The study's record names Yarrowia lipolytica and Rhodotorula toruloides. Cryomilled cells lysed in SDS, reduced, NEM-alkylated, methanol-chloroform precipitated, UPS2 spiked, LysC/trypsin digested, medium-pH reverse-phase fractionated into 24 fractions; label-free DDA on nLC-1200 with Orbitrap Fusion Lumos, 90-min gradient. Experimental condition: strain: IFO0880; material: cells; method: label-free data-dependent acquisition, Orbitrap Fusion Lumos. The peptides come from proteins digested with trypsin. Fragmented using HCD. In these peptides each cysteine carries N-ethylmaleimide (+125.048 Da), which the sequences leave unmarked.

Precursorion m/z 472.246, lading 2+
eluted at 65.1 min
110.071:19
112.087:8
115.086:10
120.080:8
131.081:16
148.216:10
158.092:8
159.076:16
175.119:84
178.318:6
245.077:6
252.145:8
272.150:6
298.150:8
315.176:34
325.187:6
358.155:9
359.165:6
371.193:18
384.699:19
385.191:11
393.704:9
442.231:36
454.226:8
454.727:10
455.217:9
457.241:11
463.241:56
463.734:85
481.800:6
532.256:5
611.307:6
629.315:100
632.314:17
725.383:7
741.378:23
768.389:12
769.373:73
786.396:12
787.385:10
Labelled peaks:
y1	175.119
y4	532.256
y5	629.315
b2	159.076
b3	315.176
b6	632.314
b7	769.373
b7(2+)	385.191
y1-NH3	158.092
y6-NH3	768.389
y6-NH3(2+)	384.699
b3-NH3	298.150
a2	131.081
a7	741.378
precursor-H2O(2+)	463.241
precursor-NH3(2+)	463.734
imm(H)	110.071
imm(R-NH3)	112.087
Call: SARPYGHR, firm, 98%
Chemical formula: C40H62N16O11
Monoisotopic mass: 942.4784 Da
Share of listed intensity explained: 73%
Cleavages seen: 5 of 7
Protein: Small ribosomal subunit protein uS2 (FGENESH: predicted gene_3.346, A0A061AVR2)
Termini: one end was not made by the enzyme